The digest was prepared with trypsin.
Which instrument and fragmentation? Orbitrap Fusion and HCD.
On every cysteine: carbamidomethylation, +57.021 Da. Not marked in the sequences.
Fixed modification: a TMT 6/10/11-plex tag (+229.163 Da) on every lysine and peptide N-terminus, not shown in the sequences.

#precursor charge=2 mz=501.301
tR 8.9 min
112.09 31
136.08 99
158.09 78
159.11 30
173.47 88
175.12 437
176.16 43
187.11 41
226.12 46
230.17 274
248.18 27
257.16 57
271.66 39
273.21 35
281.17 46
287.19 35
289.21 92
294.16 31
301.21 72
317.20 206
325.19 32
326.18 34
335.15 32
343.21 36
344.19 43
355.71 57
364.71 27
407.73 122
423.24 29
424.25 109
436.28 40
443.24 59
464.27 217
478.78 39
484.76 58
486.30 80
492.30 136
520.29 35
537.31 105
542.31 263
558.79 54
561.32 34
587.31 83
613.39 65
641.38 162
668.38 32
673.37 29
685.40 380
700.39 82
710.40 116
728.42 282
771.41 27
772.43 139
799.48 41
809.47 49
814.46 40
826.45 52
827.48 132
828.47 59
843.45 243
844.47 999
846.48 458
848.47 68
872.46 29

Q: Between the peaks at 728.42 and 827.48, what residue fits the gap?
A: The residue mass of valine (V) is 99.07, which matches the gap of 99.06.

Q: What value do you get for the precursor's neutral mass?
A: That works out to 1000.587 Da: (m/z − 1.00728) × 2.

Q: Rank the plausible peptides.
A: {"SPQVSVR": "95%"}

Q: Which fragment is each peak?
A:
imm R-17 112.09
y1-17 158.09
y1 175.12
intact tag 230.17
y2-17 257.16
a1 289.21
b1 317.20
internal PQV 325.19
y6^2 343.21
y3-17 344.19
prec-18^2 492.30
b3 542.31
a4 613.39
b4 641.38
y6-17 668.38
y6 685.40
b5-18 710.40
b5 728.42
b6-18 809.47
b6 827.48

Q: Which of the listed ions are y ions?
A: y1 and y6.

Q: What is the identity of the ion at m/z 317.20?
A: The peak at m/z 317.20 belongs to b1, i.e. the first residue (S), charge 1+.